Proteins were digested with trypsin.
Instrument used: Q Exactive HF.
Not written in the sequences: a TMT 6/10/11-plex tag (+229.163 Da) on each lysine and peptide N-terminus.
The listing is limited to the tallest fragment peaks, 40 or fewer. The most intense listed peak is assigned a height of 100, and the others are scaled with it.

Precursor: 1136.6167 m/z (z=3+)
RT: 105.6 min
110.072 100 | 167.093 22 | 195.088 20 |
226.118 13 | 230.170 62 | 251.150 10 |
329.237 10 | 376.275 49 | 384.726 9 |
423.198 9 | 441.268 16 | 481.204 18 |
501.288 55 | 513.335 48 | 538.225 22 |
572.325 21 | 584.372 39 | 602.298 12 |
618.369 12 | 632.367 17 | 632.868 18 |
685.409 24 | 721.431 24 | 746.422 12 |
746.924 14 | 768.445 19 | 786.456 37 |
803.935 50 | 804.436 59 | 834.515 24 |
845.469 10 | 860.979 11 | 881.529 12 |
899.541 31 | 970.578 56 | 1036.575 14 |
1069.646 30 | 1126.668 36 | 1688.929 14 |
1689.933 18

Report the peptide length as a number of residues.
The peptide has 29 residues.

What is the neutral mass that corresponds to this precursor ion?
With 1.00728 as the proton mass, (m/z − 1.00728) × 3 = 3406.828 Da.

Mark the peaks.
ion	m/z
Imm-H	110.072
GH-CO internal	167.093
GH internal	195.088
PGA internal	226.118
intact tag	230.170
HL internal	251.150
b1	329.237
y1	376.275
GHLD internal	423.198
HLDD internal	481.204
b3	501.288
y2	513.335
b4	572.325
y3	584.372
b11^2	632.367
b11^2 iso1	632.868
b5	685.409
y4	721.431
b13^2	746.422
b13^2 iso1	746.924
b6-H2O	768.445
b6	786.456
b14^2	803.935
b14^2 iso1	804.436
y5	834.515
b7-H2O	881.529
b7	899.541
b8	970.578
y7	1036.575
b9	1069.646
b10	1126.668
y14	1688.929
y14 iso1	1689.933

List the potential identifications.
VGDALTLAVGHLDDLPGALSNLSDLHAHK
Estimated confidence: firm

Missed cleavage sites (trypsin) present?
Zero missed sites.